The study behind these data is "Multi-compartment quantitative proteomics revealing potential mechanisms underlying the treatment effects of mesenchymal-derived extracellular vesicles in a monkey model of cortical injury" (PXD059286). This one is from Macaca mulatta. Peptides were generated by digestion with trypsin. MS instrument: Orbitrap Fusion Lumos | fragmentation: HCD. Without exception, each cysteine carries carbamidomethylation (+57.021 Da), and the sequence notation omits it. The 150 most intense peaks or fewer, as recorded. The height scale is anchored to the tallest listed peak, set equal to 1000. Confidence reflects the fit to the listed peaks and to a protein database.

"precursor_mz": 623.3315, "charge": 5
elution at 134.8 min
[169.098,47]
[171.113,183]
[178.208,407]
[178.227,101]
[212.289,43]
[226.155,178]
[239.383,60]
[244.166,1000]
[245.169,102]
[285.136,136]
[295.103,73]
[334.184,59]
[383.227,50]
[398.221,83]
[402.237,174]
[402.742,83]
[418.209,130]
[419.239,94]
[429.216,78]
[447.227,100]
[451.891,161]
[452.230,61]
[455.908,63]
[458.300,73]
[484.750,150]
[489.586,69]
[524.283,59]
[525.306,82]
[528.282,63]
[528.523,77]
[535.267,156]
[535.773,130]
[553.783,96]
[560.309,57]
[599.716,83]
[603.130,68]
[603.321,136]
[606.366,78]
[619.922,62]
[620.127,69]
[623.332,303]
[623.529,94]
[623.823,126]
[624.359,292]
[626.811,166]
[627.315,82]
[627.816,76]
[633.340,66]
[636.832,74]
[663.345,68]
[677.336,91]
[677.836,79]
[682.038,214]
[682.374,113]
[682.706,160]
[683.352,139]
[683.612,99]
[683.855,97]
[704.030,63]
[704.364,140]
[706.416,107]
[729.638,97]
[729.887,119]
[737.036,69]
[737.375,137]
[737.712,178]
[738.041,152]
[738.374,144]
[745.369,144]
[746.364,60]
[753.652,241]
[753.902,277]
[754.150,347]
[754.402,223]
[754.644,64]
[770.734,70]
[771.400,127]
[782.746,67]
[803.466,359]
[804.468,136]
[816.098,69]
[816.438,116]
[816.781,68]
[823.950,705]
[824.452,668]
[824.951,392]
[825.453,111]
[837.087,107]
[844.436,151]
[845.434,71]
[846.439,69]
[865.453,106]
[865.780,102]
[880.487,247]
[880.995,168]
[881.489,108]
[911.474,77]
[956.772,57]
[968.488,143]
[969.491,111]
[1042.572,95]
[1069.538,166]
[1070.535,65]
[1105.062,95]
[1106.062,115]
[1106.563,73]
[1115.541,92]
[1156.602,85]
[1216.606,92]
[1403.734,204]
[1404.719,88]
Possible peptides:
#1 TPALHFTSVDFHLPSREFQVPTFTIPK (highly likely)
Explained intensity: 52%
Precursor neutral mass: 3111.621 Da
Residues the ladder does not order: T1-L4, H5-F6, T7-D10, P14-E17, F18-Q19, T22-F23, T24-I25, P26-K27
Marked peaks:
244.166  y2
458.300  y4
706.416  y6
803.466  y7
402.237  y7²⁺
823.950  y14²⁺
880.487  y15²⁺
682.038  y17³⁺
816.098  y21³⁺
383.227  b4
334.184  b6²⁺
1069.538  b10
535.267  b10²⁺
1216.606  b11
677.336  b12²⁺
451.891  b12³⁺
489.586  b13³⁺
968.488  b17²⁺
1106.062  b19²⁺
770.734  b20³⁺
226.155  y2-H2O
171.113  a2
619.922  prec-NH3⁵⁺
623.332  prec⁵⁺
169.098  internal PA
285.136  internal HF
398.221  internal LHF
419.239  internal PALH
447.227  internal PTFT
560.309  internal PTFTI
245.169  y2+i
402.742  y7²⁺+i
452.230  b12³⁺+i
535.773  b10²⁺+i
620.127  prec-NH3⁵⁺+i
623.529  prec⁵⁺+i
677.836  b12²⁺+i
682.374  y17³⁺+i
682.706  y17³⁺+2i
804.468  y7+i
816.438  y21³⁺+i
824.452  y14²⁺+i
824.951  y14²⁺+2i
825.453  y14²⁺+3i
880.995  y15²⁺+i
881.489  y15²⁺+2i
1070.535  b10+i
1106.563  b19²⁺+i